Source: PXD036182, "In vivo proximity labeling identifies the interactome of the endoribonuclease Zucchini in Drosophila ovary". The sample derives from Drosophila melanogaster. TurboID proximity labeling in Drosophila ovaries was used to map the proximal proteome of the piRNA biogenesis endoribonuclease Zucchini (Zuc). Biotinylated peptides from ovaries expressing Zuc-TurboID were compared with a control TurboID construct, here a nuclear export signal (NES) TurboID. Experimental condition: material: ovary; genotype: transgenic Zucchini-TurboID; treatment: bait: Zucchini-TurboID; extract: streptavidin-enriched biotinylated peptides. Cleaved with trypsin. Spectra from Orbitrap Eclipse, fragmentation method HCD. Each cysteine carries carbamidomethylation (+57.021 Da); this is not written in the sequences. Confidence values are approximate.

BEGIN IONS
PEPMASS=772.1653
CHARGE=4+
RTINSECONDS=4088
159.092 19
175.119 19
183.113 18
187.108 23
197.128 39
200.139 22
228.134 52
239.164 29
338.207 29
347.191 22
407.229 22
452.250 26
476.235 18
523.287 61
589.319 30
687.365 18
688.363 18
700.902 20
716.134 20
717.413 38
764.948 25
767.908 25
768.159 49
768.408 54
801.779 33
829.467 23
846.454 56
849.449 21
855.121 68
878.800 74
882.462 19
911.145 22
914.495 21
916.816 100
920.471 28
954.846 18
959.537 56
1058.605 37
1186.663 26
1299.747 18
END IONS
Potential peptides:
1) [Gln->pyro-Glu]-QLLNACFRSQNLEKTLQVIEKLEAEK	99%
Chemical formula: C135H225N37O43S
Error: +1.4 ppm
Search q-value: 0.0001
Protein: Leucine-rich PPR motif-containing protein, mitochondrial (bsf, Q9VJ86)
Stretches of unproven order: Q1-L2, F7-L12, A24-K26
Identified fragments: 197.128: a2, 200.139: internal LN-CO, 228.134: internal LN, 338.207: b3, 347.191: y3, 452.250: b4, 476.235: y4, 523.287: b5, 589.319: y5, 700.902: y12++, 716.134: y24++++, 717.413: y6, 764.948: y13++, 767.908: precursor-NH3++++, 768.159: precursor-NH3++++ iso1, 768.408: precursor-NH3++++ iso2, 801.779: y20+++, 829.467: y14++, 846.454: y7, 855.121: y21+++, 878.800: y22+++, 916.816: y23+++, 959.537: y8, 1058.605: y9, 1186.663: y10, 1299.747: y11